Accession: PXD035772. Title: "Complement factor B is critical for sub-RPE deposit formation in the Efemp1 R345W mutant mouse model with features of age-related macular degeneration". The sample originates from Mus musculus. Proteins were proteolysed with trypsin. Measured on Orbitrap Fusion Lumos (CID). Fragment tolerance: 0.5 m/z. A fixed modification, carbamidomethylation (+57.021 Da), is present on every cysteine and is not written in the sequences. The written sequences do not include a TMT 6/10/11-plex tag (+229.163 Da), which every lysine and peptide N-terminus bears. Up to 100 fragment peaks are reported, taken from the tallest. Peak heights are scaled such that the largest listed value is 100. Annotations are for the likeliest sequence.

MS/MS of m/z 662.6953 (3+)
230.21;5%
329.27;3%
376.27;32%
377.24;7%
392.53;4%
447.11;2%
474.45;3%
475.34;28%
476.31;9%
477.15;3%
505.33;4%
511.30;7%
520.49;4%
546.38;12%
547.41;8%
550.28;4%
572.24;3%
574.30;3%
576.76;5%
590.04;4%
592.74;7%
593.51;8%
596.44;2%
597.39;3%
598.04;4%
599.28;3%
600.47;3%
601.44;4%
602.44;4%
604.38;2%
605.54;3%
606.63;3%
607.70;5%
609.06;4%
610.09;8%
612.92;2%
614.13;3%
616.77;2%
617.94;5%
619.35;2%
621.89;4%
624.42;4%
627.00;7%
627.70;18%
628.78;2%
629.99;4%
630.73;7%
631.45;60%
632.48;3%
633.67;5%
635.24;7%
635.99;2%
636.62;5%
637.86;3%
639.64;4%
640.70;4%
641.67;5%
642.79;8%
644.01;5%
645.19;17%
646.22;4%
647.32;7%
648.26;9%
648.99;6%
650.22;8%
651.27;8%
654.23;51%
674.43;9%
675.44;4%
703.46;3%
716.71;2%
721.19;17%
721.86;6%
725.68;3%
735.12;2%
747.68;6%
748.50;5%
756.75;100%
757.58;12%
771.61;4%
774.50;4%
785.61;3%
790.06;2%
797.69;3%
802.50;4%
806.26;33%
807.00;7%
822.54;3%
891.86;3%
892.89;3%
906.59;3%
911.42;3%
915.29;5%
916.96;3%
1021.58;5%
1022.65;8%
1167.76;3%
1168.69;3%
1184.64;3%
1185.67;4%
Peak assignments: 376.27 y1; 475.34 y2; 546.38 y3; 674.43 y4; 802.50 y5; 329.27 b1; 1021.58 b7; 1184.64 b8; 721.19 b10++; 756.75 b11++; 806.26 b12++; 648.26 b9-H2O++ or b9-NH3++; 377.24 y1 13C; 476.31 y2 13C; 675.44 y4 13C
Putative peptide: VYADSQQYQQAVK, probability 90%
Modified residues: only the fixed ones; Formula: C83[13C]8H142N20[15N]2O27; Theoretical neutral mass: 1985.0624 Da; Intensity explained: 36%; Bond coverage: 7 of 12; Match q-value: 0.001; Source protein: Periplakin (Ppl, Q9R269); Location: 785-797; Measured neutral mass: 1985.064 Da